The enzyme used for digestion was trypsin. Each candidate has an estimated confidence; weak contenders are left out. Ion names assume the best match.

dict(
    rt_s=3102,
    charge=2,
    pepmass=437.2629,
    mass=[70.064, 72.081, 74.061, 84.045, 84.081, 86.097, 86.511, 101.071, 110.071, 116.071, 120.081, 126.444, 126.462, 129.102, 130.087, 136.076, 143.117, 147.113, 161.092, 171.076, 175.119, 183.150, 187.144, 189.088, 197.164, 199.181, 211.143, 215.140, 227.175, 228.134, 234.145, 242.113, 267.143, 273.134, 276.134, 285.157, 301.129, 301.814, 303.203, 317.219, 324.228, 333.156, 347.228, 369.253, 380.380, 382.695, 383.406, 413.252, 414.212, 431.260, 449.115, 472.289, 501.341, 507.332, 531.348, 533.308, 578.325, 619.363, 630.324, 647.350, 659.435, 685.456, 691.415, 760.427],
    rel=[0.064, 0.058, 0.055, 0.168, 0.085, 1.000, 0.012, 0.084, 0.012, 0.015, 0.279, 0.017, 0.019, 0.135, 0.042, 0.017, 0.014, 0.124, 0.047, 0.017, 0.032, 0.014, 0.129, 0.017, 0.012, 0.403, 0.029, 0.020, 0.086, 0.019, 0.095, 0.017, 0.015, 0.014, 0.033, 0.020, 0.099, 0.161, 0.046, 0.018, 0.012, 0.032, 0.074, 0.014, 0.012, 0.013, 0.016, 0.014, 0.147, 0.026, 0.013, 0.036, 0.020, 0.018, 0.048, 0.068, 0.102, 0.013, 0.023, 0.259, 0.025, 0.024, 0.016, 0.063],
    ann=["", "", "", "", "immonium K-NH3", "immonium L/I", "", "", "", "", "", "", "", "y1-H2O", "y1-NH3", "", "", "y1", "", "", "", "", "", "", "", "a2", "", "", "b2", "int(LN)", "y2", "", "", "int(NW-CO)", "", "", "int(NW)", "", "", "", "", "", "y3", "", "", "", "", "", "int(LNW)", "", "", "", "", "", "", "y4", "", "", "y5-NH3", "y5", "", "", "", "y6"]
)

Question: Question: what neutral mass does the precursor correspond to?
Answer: The m/z less the proton mass (1.00728), all multiplied by 2, is 872.511 Da.

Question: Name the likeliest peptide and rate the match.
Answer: LLNWLSK
Certainty: very high
Other contenders: none close

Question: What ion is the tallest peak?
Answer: m/z 86.097 is due to immonium L/I, that is, the immonium ion of leucine or isoleucine.

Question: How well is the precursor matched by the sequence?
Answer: The calculated m/z equals 437.2633; accordingly, the error equals -0.8 ppm.

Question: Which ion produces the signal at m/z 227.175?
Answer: Identity of m/z 227.175: b2 - the first 2 residues (LL), charge 1+.